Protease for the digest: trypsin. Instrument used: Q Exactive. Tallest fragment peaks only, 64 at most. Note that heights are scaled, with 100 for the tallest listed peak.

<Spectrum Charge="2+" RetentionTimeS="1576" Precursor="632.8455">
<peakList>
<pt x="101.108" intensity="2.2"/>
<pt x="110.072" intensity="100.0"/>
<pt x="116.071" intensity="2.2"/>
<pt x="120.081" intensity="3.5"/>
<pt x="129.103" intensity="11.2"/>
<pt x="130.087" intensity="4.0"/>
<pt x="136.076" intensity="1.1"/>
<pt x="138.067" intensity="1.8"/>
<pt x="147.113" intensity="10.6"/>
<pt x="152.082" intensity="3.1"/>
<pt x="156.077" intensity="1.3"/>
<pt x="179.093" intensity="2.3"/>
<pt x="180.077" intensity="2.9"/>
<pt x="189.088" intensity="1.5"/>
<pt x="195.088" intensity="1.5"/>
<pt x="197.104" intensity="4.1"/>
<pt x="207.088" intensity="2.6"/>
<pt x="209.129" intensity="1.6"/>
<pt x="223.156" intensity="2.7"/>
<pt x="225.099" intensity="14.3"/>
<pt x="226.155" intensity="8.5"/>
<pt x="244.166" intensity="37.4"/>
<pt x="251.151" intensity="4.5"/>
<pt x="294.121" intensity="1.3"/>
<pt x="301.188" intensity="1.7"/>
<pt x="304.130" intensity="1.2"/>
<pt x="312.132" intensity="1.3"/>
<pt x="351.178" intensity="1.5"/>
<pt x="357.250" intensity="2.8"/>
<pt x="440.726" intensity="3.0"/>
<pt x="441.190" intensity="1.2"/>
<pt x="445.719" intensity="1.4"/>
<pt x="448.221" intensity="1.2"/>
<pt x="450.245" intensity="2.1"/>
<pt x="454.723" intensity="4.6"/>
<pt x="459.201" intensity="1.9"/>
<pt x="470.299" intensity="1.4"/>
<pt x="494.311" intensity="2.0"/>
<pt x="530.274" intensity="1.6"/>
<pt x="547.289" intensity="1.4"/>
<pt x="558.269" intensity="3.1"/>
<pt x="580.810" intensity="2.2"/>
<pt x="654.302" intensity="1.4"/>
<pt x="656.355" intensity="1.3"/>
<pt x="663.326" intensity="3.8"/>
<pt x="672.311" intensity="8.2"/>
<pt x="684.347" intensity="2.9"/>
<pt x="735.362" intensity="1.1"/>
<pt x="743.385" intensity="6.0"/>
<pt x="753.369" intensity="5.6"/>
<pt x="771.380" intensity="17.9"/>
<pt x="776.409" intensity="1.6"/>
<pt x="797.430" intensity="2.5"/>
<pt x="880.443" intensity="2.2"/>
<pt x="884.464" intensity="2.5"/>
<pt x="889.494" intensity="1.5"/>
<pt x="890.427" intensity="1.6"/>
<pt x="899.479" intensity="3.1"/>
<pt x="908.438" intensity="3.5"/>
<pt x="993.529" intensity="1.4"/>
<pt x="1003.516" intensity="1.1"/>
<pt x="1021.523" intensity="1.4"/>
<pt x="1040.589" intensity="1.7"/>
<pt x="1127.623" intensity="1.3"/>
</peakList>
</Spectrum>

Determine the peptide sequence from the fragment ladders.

The precursor ion at m/z 632.8455 carries charge 2+, so its neutral mass is 1263.676 Da.

From the C-terminus, the y series, with water plus one proton (19.018) as its origin:
y1 147.113: +128.095 = K
y2 244.166: +97.053 = P
y3 357.250: +113.084 = L/I
y4 494.311: +137.061 = H
y? 1040.589: +546.278 = an open gap
y? 1127.623: +87.034 = S
From the end of the y ladder to the whole peptide (MH+): 137.06 = H

b series from the N-terminal end, starting value H+ (1.007):
b2 225.099: +224.092 = a gap that may be H + S (this step gives no order)
b3 312.132: +87.033 = S
b4 459.201: +147.069 = F
b5 558.269: +99.068 = V
b6 672.311: +114.042 = N
b7 771.380: +99.069 = V
b8 908.438: +137.058 = H
b9 1021.523: +113.085 = L/I
End of the b ladder to MH+ - H2O: 225.15 = a gap that may be K + P (this step gives no order)

The matched peptide is HSSFVNVHLPK, calculated mass 1263.672 Da. Telling L from I takes more than these masses.

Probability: 0.99
Peak assignments: 147.113 (y1), 244.166 (y2), 357.250 (y3), 494.311 (y4), 1040.589 (y9), 1127.623 (y10), 225.099 (b2), 312.132 (b3), 459.201 (b4), 558.269 (b5), 672.311 (b6), 771.380 (b7), 908.438 (b8), 454.723 (b8(2+)), 1021.523 (b9), 129.103 (y1-H2O), 130.087 (y1-NH3), 226.155 (y2-H2O), 207.088 (b2-H2O), 294.121 (b3-H2O), 441.190 (b4-H2O), 654.302 (b6-H2O), 753.369 (b7-H2O), 890.427 (b8-H2O), 445.719 (b8-H2O(2+)), 1003.516 (b9-H2O), 197.104 (a2), 530.274 (a5), 743.385 (a7), 880.443 (a8), 993.529 (a9), 223.156 (int HL-CO), 251.151 (int HL), 351.178 (int NVH), 448.221 (int SFVN), 450.245 (int VNVH), 101.108 (imm K), 110.072 (imm H), 120.081 (imm F)